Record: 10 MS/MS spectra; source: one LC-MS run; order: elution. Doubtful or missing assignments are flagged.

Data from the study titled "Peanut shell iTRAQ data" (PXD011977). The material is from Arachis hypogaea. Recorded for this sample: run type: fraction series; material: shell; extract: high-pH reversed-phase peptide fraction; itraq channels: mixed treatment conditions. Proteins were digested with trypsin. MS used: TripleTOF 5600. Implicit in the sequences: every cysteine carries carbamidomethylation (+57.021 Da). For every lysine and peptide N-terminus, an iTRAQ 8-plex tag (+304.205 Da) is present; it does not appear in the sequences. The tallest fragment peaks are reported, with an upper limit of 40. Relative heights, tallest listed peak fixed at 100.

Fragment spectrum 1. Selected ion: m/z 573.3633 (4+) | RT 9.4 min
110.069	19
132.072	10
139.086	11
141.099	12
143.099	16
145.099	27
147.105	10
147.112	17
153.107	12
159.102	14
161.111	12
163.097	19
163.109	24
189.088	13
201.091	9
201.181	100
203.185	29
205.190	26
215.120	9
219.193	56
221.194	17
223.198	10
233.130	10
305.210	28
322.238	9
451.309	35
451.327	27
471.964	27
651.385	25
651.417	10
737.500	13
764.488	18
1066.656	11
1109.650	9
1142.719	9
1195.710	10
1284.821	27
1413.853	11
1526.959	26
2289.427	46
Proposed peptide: KKDEIIAEK
Estimated confidence: good
Modified residues: only the fixed ones | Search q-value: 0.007
Fragment annotation: y1 = 451.327, y3 = 651.385, y4 = 764.488, b1 = 737.500, b3 = 1284.821, b4 = 1413.853, b4^3 = 471.964, b5 = 1526.959, intact tag = 305.210

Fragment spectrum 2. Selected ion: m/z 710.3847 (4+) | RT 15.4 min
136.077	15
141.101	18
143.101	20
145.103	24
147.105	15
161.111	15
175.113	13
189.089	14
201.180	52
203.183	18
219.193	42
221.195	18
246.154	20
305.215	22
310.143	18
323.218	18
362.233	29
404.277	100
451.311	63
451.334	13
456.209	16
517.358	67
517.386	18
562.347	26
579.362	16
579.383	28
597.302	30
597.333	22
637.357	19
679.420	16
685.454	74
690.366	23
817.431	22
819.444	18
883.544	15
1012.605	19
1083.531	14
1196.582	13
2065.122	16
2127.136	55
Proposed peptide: VLPAPTEQTSEPTTSDTTVQK
Estimated confidence: good
Modified residues: only the fixed ones | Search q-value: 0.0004 | From protein: Rhodanese domain-containing protein (Ahy_B06g081447, A0A444YL53)
Fragment annotation: y1 = 451.311, y2 = 579.383, b1 = 404.277, b2 = 517.358, b4 = 685.454, b6 = 883.544, b7 = 1012.605, y2-NH3 = 562.347

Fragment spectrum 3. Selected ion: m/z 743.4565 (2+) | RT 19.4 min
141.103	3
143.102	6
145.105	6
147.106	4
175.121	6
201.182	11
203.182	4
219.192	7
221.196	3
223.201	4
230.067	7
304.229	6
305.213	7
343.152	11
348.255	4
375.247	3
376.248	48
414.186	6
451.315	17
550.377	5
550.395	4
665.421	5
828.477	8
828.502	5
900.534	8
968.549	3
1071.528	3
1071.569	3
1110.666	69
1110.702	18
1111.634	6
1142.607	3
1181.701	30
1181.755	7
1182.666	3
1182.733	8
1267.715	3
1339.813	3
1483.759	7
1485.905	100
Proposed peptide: APLGQNTVLLR
Estimated confidence: good
Modified residues: only the fixed ones | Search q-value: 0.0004
Fragment annotation: y1 = 175.121, y8 = 900.534, y10 = 1110.666, b1 = 376.248, b7-H2O = 968.549, b9-NH3 = 1181.701, a1 = 348.255, precursor = 1485.905, intact tag = 305.213

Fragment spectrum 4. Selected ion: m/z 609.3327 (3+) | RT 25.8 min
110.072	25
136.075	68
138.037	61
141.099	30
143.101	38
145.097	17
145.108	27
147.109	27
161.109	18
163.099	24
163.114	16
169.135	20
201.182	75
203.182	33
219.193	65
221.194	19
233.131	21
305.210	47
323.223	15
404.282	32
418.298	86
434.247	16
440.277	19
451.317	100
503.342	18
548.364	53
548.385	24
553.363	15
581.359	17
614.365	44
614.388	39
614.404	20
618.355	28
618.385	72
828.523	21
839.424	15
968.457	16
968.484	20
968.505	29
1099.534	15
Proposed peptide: LYEEEMIYK
Estimated confidence: firm
Modified residues: only the fixed ones | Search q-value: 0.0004 | From protein: Omega-hydroxypalmitate O-feruloyl transferase (Ahy_B08g089022, A0A444XWG1)
Fragment annotation: y1 = 451.317, y2 = 614.388, b1 = 418.298, b2 = 581.359, b5 = 968.484, b6 = 1099.534, a2 = 553.363, imm Y = 136.075, intact tag = 305.210

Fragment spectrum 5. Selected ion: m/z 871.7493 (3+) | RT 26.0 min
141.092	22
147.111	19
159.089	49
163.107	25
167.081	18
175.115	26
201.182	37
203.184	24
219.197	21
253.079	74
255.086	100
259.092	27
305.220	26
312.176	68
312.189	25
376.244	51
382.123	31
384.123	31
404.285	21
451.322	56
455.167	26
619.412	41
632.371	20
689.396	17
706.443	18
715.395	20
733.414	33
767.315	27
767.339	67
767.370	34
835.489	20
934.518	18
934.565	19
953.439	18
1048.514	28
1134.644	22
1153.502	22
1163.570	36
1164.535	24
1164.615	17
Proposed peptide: AAGQTWEDPSLAEWPENDHR
Estimated confidence: good
Modified residues: only the fixed ones | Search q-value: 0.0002 | From protein: RRM domain-containing protein (Ahy_A01g003002, A0A445ES16)
Fragment annotation: y2 = 312.176, y6 = 767.339, y7 = 953.439, y9 = 1153.502, b1 = 376.244, b4 = 632.371, b5 = 733.414, b8 = 1163.570, b5-H2O = 715.395

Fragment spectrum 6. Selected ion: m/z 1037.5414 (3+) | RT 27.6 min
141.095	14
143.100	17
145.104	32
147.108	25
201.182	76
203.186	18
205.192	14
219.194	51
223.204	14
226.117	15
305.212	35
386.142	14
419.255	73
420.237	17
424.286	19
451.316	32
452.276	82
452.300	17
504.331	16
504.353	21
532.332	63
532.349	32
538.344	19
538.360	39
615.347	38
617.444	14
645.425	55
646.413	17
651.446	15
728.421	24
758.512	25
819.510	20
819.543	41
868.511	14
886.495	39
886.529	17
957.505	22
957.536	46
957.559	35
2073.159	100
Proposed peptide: FYLSAAPQCPFPDHNQNPALSK
Estimated confidence: good
Modified residues: only the fixed ones | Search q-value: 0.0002
Fragment annotation: y1 = 451.316, y2 = 538.344, y3 = 651.446, y5 = 819.510, b1 = 452.276, b2 = 615.347, b3 = 728.421, b5 = 886.495, b6 = 957.536, a1 = 424.286, intact tag = 305.212

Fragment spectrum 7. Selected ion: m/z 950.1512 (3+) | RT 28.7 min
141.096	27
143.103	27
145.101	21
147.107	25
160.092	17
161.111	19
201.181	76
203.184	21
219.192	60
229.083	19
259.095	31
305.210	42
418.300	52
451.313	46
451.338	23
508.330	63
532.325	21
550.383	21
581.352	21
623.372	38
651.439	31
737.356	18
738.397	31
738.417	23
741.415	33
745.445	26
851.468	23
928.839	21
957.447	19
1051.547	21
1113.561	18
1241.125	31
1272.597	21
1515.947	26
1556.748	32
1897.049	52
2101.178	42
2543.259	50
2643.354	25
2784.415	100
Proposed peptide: LYM[Oxidation]EARPMEDGLAEAIDDGK
Estimated confidence: tentative
Runners-up: LYMEARPM[Oxidation]EDGLAEAIDDGK (speculative)
The site of the modification is ambiguous.
Fragment annotation for the leading candidate: y1 = 451.313, y2 = 508.330, y3 = 623.372, y4 = 738.397, y5 = 851.468, y7 = 1051.547, b1 = 418.300, b2 = 581.352, b10 = 1556.748, b17^2 = 1113.561, intact tag = 305.210

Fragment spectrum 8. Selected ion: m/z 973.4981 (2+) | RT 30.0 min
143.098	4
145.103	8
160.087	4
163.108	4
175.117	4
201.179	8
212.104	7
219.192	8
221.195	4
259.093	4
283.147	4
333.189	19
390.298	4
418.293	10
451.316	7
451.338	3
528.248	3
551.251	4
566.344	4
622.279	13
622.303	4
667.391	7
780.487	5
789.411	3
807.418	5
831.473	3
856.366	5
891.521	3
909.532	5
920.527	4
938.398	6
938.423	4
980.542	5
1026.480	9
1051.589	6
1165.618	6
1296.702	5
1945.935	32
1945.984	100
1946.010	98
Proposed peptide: ICTQIGLCTFDGTR
Estimated confidence: good
Modified residues: only the fixed ones | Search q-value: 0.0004 | From protein: Aspartic proteinase (Ahy_A01g000771, A0A445EL42)
Fragment annotation: y1 = 175.117, y3 = 333.189, y7 = 856.366, y9 = 1026.480, b1 = 418.293, b4 = 807.418, b5 = 920.527, b4-H2O = 789.411, a1 = 390.298, precursor = 1945.984

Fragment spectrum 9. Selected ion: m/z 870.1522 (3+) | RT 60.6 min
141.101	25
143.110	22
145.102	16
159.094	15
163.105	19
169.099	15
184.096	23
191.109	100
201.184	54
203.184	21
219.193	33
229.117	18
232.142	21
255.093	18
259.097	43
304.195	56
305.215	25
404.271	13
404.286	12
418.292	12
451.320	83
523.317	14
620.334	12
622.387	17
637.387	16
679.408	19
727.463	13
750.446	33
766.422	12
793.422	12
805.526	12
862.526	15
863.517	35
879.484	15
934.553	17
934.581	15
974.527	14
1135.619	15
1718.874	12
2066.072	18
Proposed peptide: FAVGALAFDDVSVAVDYLK
Estimated confidence: good
Modified residues: only the fixed ones | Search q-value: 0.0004 | From protein: Vta1/callose synthase N-terminal domain-containing protein (Ahy_A07g031244, A0A445C3A9)
Fragment annotation: y1 = 451.320, y3 = 727.463, b2 = 523.317, b3 = 622.387, b4 = 679.408, b5 = 750.446, b6 = 863.517, b7 = 934.553

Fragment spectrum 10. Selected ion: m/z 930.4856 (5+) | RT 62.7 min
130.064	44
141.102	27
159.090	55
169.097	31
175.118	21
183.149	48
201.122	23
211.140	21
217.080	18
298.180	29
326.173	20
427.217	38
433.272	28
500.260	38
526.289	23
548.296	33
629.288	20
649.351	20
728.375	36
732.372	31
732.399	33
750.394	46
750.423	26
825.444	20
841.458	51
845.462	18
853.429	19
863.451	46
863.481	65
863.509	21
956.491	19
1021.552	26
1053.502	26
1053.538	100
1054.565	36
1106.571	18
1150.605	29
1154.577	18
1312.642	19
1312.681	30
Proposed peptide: QDTTLWTPAPLSEVEPAAESLFHIAVDISATPDLVESHTR
Estimated confidence: good
Modified residues: only the fixed ones | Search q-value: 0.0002
Fragment annotation: y1 = 175.118, y4 = 500.260, y5 = 629.288, y6 = 728.375, y7 = 841.458, y8 = 956.491, y9 = 1053.538, y10 = 1154.577, y12 = 1312.642, b1 = 433.272, b2 = 548.296, b3 = 649.351, b4 = 750.394, b5 = 863.481, b7 = 1150.605, b4-H2O = 732.372, b5-H2O = 845.462, int PA-CO = 141.102, int PA = 169.097, int DT = 217.080, int VEP = 326.173, int PLSE = 427.217, int PLSEV = 526.289, imm W = 159.090